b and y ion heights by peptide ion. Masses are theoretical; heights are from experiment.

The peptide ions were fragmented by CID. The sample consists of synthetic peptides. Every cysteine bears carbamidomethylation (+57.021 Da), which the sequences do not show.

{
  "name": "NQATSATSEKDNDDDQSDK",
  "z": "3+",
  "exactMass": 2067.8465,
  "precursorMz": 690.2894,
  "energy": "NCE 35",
  "ms2": {"243.109": [70, "b2"],"314.146": [40, "b3"],"415.194": [20, "b4"],"477.230": [20, "y4"],"590.242": [20, "y10^2+"],"592.257": [20, "y5"],"654.763": [30, "y11^2+"],"674.310": [30, "b7"],"681.792": [20, "b13^2+"],"698.279": [10, "y12^2+"],"707.284": [20, "y6"],"748.803": [100, "y13^2+"],"784.321": [90, "y14^2+"],"822.311": [20, "y7"],"827.837": [170, "y15^2+"],"878.361": [370, "y16^2+"],"913.880": [999, "y17^2+"],"936.354": [10, "y8"]}
}

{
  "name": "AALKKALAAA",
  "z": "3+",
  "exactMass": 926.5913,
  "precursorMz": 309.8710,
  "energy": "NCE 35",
  "ms2": {"90.055": [30, "y1"],"143.081": [80, "b2"],"161.092": [20, "y2"],"232.129": [130, "y3"],"256.166": [30, "b3"],"256.681": [20, "b5^2+"],"292.200": [120, "b6^2+"],"348.742": [90, "b7^2+"],"384.261": [110, "b4"],"393.266": [170, "y8^2+"],"419.779": [999, "b9^2+"],"428.784": [20, "y9^2+"],"583.393": [40, "b6"],"696.477": [20, "b7"]}
}

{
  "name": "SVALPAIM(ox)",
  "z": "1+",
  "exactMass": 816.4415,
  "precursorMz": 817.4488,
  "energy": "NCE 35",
  "ms2": {"279.137": [70, "y2"],"371.229": [10, "b4"],"447.227": [999, "y4"],"468.282": [20, "b5"],"539.319": [120, "b6"],"560.311": [160, "y5"],"631.348": [100, "y6"],"652.403": [250, "b7"]}
}

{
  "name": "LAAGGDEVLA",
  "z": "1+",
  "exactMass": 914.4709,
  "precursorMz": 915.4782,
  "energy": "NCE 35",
  "ms2": {"485.235": [70, "b6"],"603.298": [20, "y6"],"614.278": [130, "b7"],"660.320": [50, "y7"],"713.346": [969, "b8"],"731.357": [160, "y8"],"802.394": [360, "y9"],"826.430": [999, "b9"]}
}

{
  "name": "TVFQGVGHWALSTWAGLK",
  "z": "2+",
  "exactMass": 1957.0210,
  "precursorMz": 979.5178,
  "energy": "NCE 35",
  "ms2": {"317.218": [70, "y3"],"348.192": [10, "b3"],"388.255": [100, "y4"],"473.771": [20, "y9^2+"],"476.250": [20, "b4"],"533.272": [70, "b5"],"542.272": [20, "b10^2+"],"566.811": [10, "y10^2+"],"574.335": [130, "y5"],"598.814": [40, "b11^2+"],"632.340": [50, "b6"],"635.341": [40, "y11^2+"],"642.330": [20, "b12^2+"],"663.851": [30, "y12^2+"],"675.382": [160, "y6"],"689.362": [50, "b7"],"692.854": [20, "b13^2+"],"713.385": [40, "y13^2+"],"741.896": [200, "y14^2+"],"762.414": [360, "y7"],"785.894": [20, "b14^2+"],"805.926": [80, "y15^2+"],"821.412": [30, "b15^2+"],"826.421": [280, "b8"],"849.923": [90, "b16^2+"],"875.499": [290, "y8"],"879.460": [999, "y16^2+"],"906.465": [100, "b17^2+"],"928.994": [60, "y17^2+"],"946.536": [609, "y9"],"1012.500": [230, "b9"],"1083.537": [270, "b10"],"1132.615": [579, "y10"],"1196.621": [330, "b11"],"1269.674": [320, "y11"],"1283.653": [90, "b12"],"1326.695": [869, "y12"],"1384.701": [70, "b13"],"1425.764": [150, "y13"],"1482.785": [330, "y14"],"1570.780": [40, "b14"],"1610.844": [20, "y15"],"1641.817": [110, "b15"],"1698.839": [50, "b16"],"1757.912": [30, "y16"],"1811.923": [50, "b17"]}
}

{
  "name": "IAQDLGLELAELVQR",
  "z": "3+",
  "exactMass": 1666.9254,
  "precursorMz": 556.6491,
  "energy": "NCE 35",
  "ms2": {"175.119": [143, "y1"],"185.128": [44, "b2"],"201.627": [44, "y3^2+"],"258.169": [44, "y4^2+"],"303.178": [461, "y2"],"313.187": [55, "b3"],"322.690": [33, "y5^2+"],"358.208": [88, "y6^2+"],"402.246": [999, "y3"],"414.751": [176, "y7^2+"],"428.214": [66, "b4"],"479.272": [99, "y8^2+"],"515.330": [439, "y4"],"535.814": [44, "y9^2+"],"541.298": [274, "b5"],"564.325": [22, "y10^2+"],"598.320": [77, "b6"],"620.867": [22, "y11^2+"],"644.373": [669, "y5"],"678.380": [44, "y12^2+"],"711.404": [154, "b7"],"715.410": [362, "y6"],"742.409": [230, "y13^2+"],"777.928": [44, "y14^2+"],"828.494": [66, "y7"],"840.446": [450, "b8"],"953.530": [285, "b9"],"957.536": [11, "y8"],"1024.567": [88, "b10"],"1153.610": [428, "b11"],"1266.694": [110, "b12"]}
}

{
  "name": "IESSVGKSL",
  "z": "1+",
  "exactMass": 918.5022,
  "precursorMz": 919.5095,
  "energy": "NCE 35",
  "ms2": {"330.166": [40, "b3"],"347.229": [70, "y3"],"404.250": [290, "y4"],"417.198": [20, "b4"],"503.319": [90, "y5"],"516.266": [290, "b5"],"573.288": [80, "b6"],"590.351": [100, "y6"],"677.383": [529, "y7"],"701.383": [519, "b7"],"788.415": [999, "b8"],"806.425": [110, "y8"]}
}

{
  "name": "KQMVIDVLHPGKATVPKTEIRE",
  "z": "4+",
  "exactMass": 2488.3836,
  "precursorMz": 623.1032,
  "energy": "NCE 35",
  "ms2": {"388.201": [20, "b3"],"417.246": [110, "y3"],"436.745": [190, "y7^2+"],"473.271": [10, "b13^3+"],"475.940": [100, "y13^3+"],"486.280": [10, "y8^2+"],"487.270": [20, "b4"],"521.626": [120, "y14^3+"],"532.800": [130, "b9^2+"],"536.803": [30, "y9^2+"],"539.976": [20, "b15^3+"],"546.288": [30, "y4"],"559.321": [30, "y15^3+"],"572.322": [30, "y10^2+"],"581.326": [10, "b10^2+"],"592.344": [100, "y16^3+"],"600.354": [20, "b5"],"609.837": [20, "b11^2+"],"615.026": [50, "b17^3+"],"630.686": [30, "y17^3+"],"636.370": [20, "y11^2+"],"647.336": [130, "y5"],"648.708": [50, "b18^3+"],"664.880": [30, "y12^2+"],"668.381": [50, "y18^3+"],"673.884": [10, "b12^2+"],"691.722": [90, "b19^3+"],"701.404": [40, "y19^3+"],"709.403": [20, "b13^2+"],"713.407": [699, "y13^2+"],"715.381": [150, "b6"],"729.417": [40, "b20^3+"],"745.084": [320, "y20^3+"],"759.927": [20, "b14^2+"],"775.431": [50, "y6"],"781.936": [999, "y14^2+"],"787.770": [819, "y21^3+"],"809.461": [140, "b15^2+"],"814.449": [50, "b7"],"838.478": [80, "y15^2+"],"872.484": [190, "y7"],"888.012": [20, "y16^2+"],"927.533": [120, "b8"],"945.526": [70, "y17^2+"],"971.552": [10, "y8"],"972.559": [20, "b18^2+"],"1002.068": [70, "y18^2+"],"1051.602": [40, "y19^2+"],"1064.592": [30, "b9"],"1072.600": [10, "y9"]}
}